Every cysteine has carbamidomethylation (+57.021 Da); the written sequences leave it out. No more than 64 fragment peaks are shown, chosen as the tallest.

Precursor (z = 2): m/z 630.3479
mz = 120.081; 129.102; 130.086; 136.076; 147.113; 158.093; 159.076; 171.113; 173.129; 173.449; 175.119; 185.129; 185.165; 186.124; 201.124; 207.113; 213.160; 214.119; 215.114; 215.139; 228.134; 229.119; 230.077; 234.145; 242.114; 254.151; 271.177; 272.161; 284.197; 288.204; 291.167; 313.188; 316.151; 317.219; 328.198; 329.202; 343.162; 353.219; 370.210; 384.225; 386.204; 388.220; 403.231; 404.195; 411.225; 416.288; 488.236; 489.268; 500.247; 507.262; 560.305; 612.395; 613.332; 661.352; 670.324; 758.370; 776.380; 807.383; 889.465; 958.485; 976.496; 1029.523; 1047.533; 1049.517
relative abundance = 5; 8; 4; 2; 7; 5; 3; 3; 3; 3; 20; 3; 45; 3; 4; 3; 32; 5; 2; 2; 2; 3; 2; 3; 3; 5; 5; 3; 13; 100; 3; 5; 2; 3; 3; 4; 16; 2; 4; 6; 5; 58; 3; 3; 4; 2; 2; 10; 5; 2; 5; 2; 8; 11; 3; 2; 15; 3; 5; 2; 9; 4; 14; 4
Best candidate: VLASLDTATPGSK (99%)
Bonds covered: 11 of 12
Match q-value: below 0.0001
Taxon: Fusobacterium nucleatum
What each peak is: 129.102 [y1-H2O] | 130.086 [y1-NH3] | 147.113 [y1] | 159.076 [internal AS] | 173.129 [internal SL-CO] | 185.129 [internal LA] | 185.165 [a2] | 201.124 [internal SL] | 213.160 [b2] | 229.119 [internal LD] | 234.145 [y2] | 242.114 [internal PGS] | 254.151 [internal LAS-H2O] | 272.161 [internal LAS] | 284.197 [b3] | 291.167 [y3] | 316.151 [internal SLD] | 343.162 [internal TPGS] | 353.219 [b4-H2O] | 370.210 [y4-H2O] | 388.220 [y4] | 489.268 [y5] | 560.305 [y6] | 661.352 [y7] | 758.370 [y8-H2O] | 776.380 [y8] | 889.465 [y9] | 958.485 [y10-H2O] | 976.496 [y10] | 1029.523 [y11-H2O] | 1047.533 [y11]

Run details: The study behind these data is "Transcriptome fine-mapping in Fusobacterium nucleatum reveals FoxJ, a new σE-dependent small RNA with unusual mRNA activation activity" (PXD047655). Species of origin: Fusobacterium nucleatum subsp. nucleatum ATCC 23726. Sample details: strain: ATCC 23726; material: cells; genome: NZ_CP028109.1. The digesting enzyme was trypsin. The fragmentation method was HCD, and the measurements were made on Orbitrap Fusion.